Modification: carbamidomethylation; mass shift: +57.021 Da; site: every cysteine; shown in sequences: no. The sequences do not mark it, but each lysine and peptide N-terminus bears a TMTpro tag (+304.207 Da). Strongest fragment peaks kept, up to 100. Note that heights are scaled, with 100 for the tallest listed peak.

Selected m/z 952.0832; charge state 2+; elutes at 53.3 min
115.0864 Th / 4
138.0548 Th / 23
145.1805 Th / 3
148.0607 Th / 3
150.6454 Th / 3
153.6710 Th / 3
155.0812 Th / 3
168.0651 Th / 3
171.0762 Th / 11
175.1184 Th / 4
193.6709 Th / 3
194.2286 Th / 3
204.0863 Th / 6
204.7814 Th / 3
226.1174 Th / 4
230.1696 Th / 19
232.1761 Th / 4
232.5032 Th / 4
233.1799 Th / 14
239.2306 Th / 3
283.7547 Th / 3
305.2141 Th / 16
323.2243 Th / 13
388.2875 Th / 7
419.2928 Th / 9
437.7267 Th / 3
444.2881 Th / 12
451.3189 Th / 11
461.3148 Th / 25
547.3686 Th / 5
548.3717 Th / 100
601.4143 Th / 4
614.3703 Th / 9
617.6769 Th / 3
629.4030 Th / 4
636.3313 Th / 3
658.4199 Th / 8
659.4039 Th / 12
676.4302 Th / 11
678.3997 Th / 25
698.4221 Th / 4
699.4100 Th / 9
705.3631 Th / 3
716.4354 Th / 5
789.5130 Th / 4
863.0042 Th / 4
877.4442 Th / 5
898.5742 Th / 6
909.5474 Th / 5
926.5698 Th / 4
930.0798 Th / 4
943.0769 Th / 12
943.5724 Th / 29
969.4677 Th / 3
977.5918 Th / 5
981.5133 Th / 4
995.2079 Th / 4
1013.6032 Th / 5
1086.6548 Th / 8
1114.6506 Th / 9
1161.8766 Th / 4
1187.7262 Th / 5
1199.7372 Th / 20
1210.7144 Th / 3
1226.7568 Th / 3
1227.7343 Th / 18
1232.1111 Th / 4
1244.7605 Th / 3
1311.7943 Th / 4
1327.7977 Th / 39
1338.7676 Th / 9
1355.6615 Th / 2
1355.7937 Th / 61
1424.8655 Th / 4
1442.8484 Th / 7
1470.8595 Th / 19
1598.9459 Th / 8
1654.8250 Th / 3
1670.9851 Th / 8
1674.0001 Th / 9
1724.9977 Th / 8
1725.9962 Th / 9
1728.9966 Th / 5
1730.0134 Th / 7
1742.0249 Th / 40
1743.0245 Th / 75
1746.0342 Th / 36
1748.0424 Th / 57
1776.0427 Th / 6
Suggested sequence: RPASPISTIQPK - 99%
Chemical formula: C73[13C]14H149N19[15N]4O23
Calculated monoisotopic mass: 1902.1548 Da
Precursor mass error: -1.5 ppm
Bonds covered: 9 of 11
Taxon: Homo sapiens
Identified fragments:
y_2	548.3717
b_10	1355.7937
y_10-H2O	1327.7977
parent-NH3++	943.5724
b_10++	678.3997
b_1	461.3148
a_9	1199.7372
b_9	1227.7343
whole tag	305.2141
y_3-NH3	659.4039
parent-H2O++	943.0769
y_1	451.3189
y_3	676.4302
b_4-NH3	699.4100
b_10-NH3	1338.7676
b_8	1114.6506
b_9++	614.3703
y_3-H2O	658.4199
a_8	1086.6548
y_11	1442.8484
a_6	898.5742
b_7	1013.6032
y_6	977.5918
b_4	716.4354
b_6-NH3	909.5474
y_8	1187.7262
y_4	789.5130
b_3	629.4030
b_6	926.5698
a_3	601.4143
int(QP)	226.1174
b_4-H2O	698.4221
b_9-NH3	1210.7144

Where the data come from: The sample was taken from Homo sapiens. Protease for the digest: trypsin. The fragmentation method was HCD, and the measurements were made on Orbitrap Exploris 480.